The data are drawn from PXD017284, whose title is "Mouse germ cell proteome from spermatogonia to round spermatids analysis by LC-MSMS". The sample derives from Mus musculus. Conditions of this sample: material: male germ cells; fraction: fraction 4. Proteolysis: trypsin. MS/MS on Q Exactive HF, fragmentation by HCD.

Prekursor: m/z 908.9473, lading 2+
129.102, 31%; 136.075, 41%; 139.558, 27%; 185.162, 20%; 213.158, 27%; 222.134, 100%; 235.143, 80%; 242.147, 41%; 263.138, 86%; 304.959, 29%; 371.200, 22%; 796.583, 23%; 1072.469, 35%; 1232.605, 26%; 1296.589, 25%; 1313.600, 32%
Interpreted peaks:
y3 +HSK 371.200
y9 1072.469
y11 +QL 1313.600
b2 +YV 263.138
y1-H2O 129.102
y11-NH3 1296.589
a2 235.143
int(VL) 213.158
Y immonium 136.075
ID: YVLQQLSNWQDAHSK
Probability: 0.90
Modifications: none
Elemental formula: C81H121N23O25
Calculated monoisotopic mass: 1815.8904 Da
Precursor error: -5.7 ppm
Intensity explained: 59%
Backbone bonds with an ion: 4 of 14
From protein: Huntingtin-associated protein 1 (Hap1, O35668)
Position in protein: 553-567
Taxon: Mus musculus
Observed mass: 1815.880 Da
Order not fixed by the main ion series: Y1-V2, L3-Q4, Q5-L6, S7-A12, H13-K15